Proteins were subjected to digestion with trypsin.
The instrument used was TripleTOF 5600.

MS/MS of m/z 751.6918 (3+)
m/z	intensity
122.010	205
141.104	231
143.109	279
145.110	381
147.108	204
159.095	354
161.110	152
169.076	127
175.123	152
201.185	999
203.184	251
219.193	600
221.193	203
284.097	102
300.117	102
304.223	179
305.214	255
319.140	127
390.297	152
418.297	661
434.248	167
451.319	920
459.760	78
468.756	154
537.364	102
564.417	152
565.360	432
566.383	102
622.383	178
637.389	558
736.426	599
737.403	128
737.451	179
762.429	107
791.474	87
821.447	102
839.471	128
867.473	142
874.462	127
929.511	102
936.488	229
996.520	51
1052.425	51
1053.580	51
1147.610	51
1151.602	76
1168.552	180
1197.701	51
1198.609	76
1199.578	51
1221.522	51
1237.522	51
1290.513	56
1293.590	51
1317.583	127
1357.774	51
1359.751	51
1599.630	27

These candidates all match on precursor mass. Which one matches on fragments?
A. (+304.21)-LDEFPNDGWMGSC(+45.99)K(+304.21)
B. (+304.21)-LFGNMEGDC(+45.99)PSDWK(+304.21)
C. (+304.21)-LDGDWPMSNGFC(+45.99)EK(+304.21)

Chosen: B ((+304.21)-LFGNMEGDC(+45.99)PSDWK(+304.21)). Matched b and y ions by option: 2 for A, 12 for B and 2 for C.

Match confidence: 0.99
Peak annotations: 300.12 PSD internal, 305.21 whole tag, 319.14 FGN internal, 390.30 a1, 418.30 b1, 451.32 y1, 459.76 y5-H2O 2+, 468.76 y5 2+, 537.36 a2, 565.36 b2, 622.38 b3, 637.39 y2, 736.43 b4, 821.45 y4-H2O, 839.47 y4, 867.47 b5, 996.52 b6, 1168.55 b8, 1317.58 b9, 1599.63 b12-NH3